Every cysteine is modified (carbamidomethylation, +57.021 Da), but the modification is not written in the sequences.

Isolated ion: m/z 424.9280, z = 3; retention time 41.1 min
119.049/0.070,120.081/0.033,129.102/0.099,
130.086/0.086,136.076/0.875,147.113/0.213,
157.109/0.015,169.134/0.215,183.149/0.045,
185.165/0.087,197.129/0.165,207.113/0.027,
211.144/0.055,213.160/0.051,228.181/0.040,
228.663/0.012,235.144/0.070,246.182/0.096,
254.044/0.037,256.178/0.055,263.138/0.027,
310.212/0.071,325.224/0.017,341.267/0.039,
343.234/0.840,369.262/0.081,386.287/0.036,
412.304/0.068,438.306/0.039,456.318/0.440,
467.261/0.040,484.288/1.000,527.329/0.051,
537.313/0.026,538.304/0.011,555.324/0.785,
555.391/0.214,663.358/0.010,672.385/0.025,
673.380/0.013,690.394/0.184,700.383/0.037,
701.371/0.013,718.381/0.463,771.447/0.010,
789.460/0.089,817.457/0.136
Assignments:
y1 147.113
y2 246.182
y3 343.234
y4 456.318
y4^2 228.663
y5 555.391
b2 256.178
b3 369.262
b4 484.288
b5 555.324
b7 817.457
y1-H2O 129.102
y1-NH3 130.086
y3-H2O 325.224
y4-H2O 438.306
b2-NH3^2 120.081
b4-NH3 467.261
b5-H2O 537.313
b5-NH3 538.304
b6-H2O 700.383
a2 228.181
a3 341.267
a5 527.329
a7 789.460
PV-CO internal 169.134
LP-CO internal 183.149
VI-CO internal 185.165
PV internal 197.129
LP internal 211.144
VI internal 213.160
YV-CO internal 235.144
YV internal 263.138
VLP internal 310.212
immonium Y 136.076
ID: RVIDAYVLPVK
Conf.: 0.99
Modifications: none
Mass error: +1.6 ppm
Explained intensity: 86%
Protein match: Transmembrane protein 266 (TMEM266, Q2M3C6)
Taxon: Homo sapiens

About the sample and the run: In terms of species, the sample is from Homo sapiens. The peptides result from digestion with trypsin. Acquired with HCD fragmentation.